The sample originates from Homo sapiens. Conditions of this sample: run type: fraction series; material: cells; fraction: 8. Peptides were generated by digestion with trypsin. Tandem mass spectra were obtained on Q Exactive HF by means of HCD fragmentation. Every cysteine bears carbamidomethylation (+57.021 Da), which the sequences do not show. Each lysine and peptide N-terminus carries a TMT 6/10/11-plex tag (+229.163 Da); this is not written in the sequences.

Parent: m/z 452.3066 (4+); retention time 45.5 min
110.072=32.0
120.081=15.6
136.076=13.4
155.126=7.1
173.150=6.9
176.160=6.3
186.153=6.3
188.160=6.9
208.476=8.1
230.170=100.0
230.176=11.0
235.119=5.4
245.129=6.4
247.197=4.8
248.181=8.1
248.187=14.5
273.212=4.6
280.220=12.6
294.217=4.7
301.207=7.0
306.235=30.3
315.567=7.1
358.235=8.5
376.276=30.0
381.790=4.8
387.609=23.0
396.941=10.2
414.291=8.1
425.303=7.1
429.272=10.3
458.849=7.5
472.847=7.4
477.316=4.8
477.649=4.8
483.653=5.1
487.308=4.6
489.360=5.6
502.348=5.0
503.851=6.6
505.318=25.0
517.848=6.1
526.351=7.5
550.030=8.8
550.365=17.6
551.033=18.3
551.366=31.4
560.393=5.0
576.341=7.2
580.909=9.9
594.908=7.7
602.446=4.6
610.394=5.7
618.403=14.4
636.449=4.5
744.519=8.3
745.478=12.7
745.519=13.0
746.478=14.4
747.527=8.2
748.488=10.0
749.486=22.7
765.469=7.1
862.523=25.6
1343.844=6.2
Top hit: KKPFIEK
Assignment confidence: 0.99
PTMs: only the fixed ones | Formula: C75[13C]16H152N14[15N]4O18 | Precursor error: +1.3 ppm | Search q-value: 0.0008 | From protein: Protein LTV1 homolog (LTV1, Q96GA3) | Protein positions: 6-12 | Residues the ladder does not order: none
Peak identities:
F immonium	120.081
tag ion	230.170
b1^2	294.217
b2^3	315.567
y1	376.276
b4^3	396.941
b2^2	472.847
b6^3	477.649
y2-H2O	487.308
y2	505.318
b4^2	594.908
y6^2	610.394
y3	618.403
y4	765.469
y5	862.523